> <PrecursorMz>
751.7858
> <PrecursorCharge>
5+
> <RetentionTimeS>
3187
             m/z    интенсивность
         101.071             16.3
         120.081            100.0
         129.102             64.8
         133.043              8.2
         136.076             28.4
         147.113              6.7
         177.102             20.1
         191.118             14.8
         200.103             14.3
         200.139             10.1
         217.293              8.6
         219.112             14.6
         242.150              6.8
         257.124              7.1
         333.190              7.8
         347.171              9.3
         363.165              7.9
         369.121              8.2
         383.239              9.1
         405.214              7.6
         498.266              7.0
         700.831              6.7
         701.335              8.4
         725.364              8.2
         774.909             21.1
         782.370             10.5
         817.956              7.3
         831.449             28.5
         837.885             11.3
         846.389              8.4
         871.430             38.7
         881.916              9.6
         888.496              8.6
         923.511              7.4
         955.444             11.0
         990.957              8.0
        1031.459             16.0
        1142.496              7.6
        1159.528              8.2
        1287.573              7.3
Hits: {"[+57.0215]-FKDLGEENFKALVLIAFAQYLQQC[+57.0215]PFEDHVK": "unlikely", "FK[+57.0215]DLGEENFKALVLIAFAQYLQQC[+57.0215]PFEDHVK": "unlikely"}
Positional isomers that this scan does not fully resolve.
Measured neutral mass: 3753.893 Da
Peak identities (first sequence): 120.081 [imm(F)], 129.102 [y1-H2O], 871.430 [y7], 831.449 [b14++], 136.076 [imm(Y)], 774.909 [b13++], 177.102 [a1], 101.071 [imm(Q)], 1031.459 [y8], 191.118 [AF-CO internal], 219.112 [AF internal], 200.103 [AQ internal], 837.885 [y13-NH3++], 955.444 [y15++], 782.370 [y12++], 200.139 [KA internal], 881.916 [y14++], 347.171 [FAQ internal], 383.239 [y3], 701.335 [y11++ iso1], 846.389 [y13++], 133.043 [imm(C(cam))], 725.364 [b12++], 1159.528 [y9], 990.957 [y16++], 363.165 [AQY internal], 333.190 [b2], 405.214 [QYL internal], 1142.496 [y9-NH3], 923.511 [b16++], 1287.573 [y10], 257.124 [QQ internal], 498.266 [y4], 242.150 [LQ internal], 700.831 [y11++], 147.113 [y1]

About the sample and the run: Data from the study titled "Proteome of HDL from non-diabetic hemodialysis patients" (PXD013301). Sample organism: Homo sapiens. Enzyme: trypsin. MS used: Q Exactive.